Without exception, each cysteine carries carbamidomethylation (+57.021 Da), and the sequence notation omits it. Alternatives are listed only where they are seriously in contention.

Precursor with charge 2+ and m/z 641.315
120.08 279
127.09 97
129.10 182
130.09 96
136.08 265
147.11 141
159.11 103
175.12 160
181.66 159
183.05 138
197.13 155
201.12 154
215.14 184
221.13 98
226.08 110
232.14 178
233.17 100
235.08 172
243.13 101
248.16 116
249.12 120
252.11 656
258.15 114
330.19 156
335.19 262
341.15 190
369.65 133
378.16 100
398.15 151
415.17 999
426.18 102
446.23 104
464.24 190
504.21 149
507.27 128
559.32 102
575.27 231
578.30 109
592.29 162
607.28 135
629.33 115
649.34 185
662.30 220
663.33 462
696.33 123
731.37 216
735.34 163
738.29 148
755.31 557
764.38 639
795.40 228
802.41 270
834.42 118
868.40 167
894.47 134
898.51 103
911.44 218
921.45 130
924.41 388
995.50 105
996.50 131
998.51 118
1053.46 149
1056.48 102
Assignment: GCGLVVATYEGR
Confidence in the match: 90%
Competing matches: nothing close
Mods: only the fixed ones
Chemical formula: C54H88N16O18S
Calculated monoisotopic mass: 1280.6183 Da
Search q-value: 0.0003
Observed mass: 1280.615 Da
Order taken from the database: G1-L4, A7-Y9
Fragment matches:
175.12 → y1
232.14 → y2
696.33 → y6
795.40 → y7
894.47 → y8
921.45 → b9
607.28 → y5-H2O
136.08 → imm Y
Probable second peptide in the scan: NHYPQDLECTAQESTK (3+), giving y1 147.11, y2 248.16, b2 252.11, y3 335.19, b3 415.17, y4 464.24, y5 592.29, y6 663.33, b6 755.31, y7 764.38, b7 868.40, y8 924.41, y9 1053.46

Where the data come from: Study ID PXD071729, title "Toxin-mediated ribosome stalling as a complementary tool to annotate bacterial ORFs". The sample under study is from Mycobacterium tuberculosis H37Rv. Proteolysis was carried out with trypsin. Source instrument: Orbitrap Eclipse.